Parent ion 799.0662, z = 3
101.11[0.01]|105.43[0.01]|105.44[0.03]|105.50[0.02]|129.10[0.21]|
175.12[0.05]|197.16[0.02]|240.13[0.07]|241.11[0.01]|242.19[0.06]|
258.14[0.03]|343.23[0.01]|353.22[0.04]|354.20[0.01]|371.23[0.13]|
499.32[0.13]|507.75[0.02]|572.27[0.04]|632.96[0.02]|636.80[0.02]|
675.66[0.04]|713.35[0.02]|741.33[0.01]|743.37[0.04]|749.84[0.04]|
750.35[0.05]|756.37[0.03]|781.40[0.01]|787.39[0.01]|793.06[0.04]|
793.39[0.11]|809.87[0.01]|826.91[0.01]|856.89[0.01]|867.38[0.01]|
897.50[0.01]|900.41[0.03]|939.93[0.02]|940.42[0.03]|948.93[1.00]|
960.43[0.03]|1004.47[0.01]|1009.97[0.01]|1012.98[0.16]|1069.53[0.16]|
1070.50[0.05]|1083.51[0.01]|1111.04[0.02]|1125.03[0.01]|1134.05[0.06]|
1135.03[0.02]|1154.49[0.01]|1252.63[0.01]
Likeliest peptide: KEIKPSDVPEEERDYYLER
Estimated confidence: very strong
Lower-ranked matches: none
Organism: Akkermansia muciniphila
Precursor neutral mass: 2394.177 Da
Stretches of unproven order: D7-V8, P9-E10, R13-D14, Y15-E18
Fragment matches: 948.93 [y15++], 1069.53 [y17++], 1012.98 [y16++], 371.23 [b3+], 499.32 [b4+], 793.39 [parent-NH3+++], 240.13 [b2-H2O+], 1134.05 [y18++], 242.19 [internal IK], 175.12 [y1+], 793.06 [parent-H2O+++], 572.27 [y8++], 353.22 [b3-H2O+], 743.37 [y5+], 749.84 [y11++], 675.66 [y16+++], 900.41 [y14++], 756.37 [y18+++], 258.14 [b2+], 940.42 [y15-NH3++], 1111.04 [b18++], 636.80 [y9++], 939.93 [y15-H2O++], 713.35 [y17+++], 507.75 [y7++], 343.23 [a3+], 354.20 [b3-NH3+], 101.11 [a1+], 1004.47 [y16-NH3++], 856.89 [y13++], 741.33 [y11-NH3++], 897.50 [b8+], 826.91 [b14++], 1252.63 [b11+], 1125.03 [y18-H2O++]

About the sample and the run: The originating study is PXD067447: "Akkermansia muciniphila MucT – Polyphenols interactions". Sample species: Akkermansia muciniphila ATCC BAA-835. Protease: trypsin. The instrument was Orbitrap Exploris 480, and the fragmentation method was HCD.